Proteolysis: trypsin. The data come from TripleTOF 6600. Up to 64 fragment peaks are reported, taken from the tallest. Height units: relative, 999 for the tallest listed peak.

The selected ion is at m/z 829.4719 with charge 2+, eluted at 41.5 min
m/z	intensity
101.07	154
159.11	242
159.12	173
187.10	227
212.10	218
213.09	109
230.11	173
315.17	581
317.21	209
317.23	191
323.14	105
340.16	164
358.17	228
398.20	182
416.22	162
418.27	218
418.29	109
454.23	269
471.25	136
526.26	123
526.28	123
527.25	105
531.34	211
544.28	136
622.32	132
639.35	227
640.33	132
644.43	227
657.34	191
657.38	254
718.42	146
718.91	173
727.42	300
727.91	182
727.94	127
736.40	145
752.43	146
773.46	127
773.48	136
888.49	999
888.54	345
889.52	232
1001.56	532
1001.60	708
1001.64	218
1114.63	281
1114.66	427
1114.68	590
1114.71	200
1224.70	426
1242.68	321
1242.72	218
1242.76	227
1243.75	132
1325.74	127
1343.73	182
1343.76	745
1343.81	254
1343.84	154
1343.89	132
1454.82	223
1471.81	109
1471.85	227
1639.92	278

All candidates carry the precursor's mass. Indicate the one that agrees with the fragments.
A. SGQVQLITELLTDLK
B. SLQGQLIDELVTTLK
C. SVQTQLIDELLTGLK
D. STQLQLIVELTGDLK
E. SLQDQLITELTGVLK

Option C. Matched b and y ions per candidate: 0 for A, 0 for B, 13 for C, 0 for D and 0 for E.

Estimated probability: 99%
Explained peaks: 159.11 = a2 | 230.11 = int QT | 315.17 = b3 | 358.17 = int QTQ | 398.20 = b4-H2O | 416.22 = b4 | 418.27 = y4 | 471.25 = int LIDE | 526.26 = b5-H2O | 527.25 = b5-NH3 | 531.34 = y5 | 544.28 = b5 | 639.35 = b6-H2O | 640.33 = b6-NH3 | 644.43 = y6 | 727.42 = y13-H2O^2 | 727.91 = y13-NH3^2 | 752.43 = b7-H2O | 773.48 = y7 | 888.49 = y8 | 1001.60 = y9 | 1114.68 = y10 | 1224.70 = y11-H2O | 1242.72 = y11 | 1325.74 = y12-H2O | 1343.76 = y12 | 1454.82 = y13-NH3 | 1471.85 = y13